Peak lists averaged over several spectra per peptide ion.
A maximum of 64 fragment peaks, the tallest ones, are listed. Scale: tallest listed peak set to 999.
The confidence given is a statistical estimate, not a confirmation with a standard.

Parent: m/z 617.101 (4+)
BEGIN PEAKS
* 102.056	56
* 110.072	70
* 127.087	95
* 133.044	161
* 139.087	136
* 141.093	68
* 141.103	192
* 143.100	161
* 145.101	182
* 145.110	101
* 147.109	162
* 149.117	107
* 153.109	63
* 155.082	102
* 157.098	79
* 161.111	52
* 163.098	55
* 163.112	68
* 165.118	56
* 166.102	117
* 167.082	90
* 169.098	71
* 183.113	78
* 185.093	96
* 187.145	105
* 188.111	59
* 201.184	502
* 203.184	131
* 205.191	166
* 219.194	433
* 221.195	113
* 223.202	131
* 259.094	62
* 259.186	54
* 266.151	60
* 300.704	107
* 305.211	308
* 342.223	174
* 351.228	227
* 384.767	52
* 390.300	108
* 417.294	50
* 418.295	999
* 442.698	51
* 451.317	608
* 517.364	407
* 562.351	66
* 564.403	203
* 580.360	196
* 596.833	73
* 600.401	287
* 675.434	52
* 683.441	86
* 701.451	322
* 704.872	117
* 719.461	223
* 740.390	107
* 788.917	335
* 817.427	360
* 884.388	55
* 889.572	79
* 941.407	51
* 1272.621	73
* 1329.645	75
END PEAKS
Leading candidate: (itraq8)-IVTTLGPATDRDNNLEK(itraq8) (confidence 99%)
Explained intensity: 51%; Bonds covered: 10 of 16; Protein: Pyruvate kinase II (pykA, P21599); Protein positions: 10-26; Organism: Escherichia coli; Order not fixed by the main ion series: T9-D10, R11-L15
Fragment ions:
ion	m/z
imm(E)	102.056
internal-GP-CO	127.087
internal-PA-CO	141.103
internal-GP	155.082
internal-PA	169.098
whole tag	305.211
a1	390.300
b1	418.295
y1	451.317
b2	517.364
y2-H2O	562.351
y2	580.360
y7++	596.833
b3-H2O	600.401
y3-H2O	675.434
b4-H2O	701.451
y9++	704.872
b4	719.461
y10++	740.390
y11++	788.917
y12++	817.427
b6	889.572

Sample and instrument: The sample derives from Escherichia coli. Acquired with HCD fragmentation.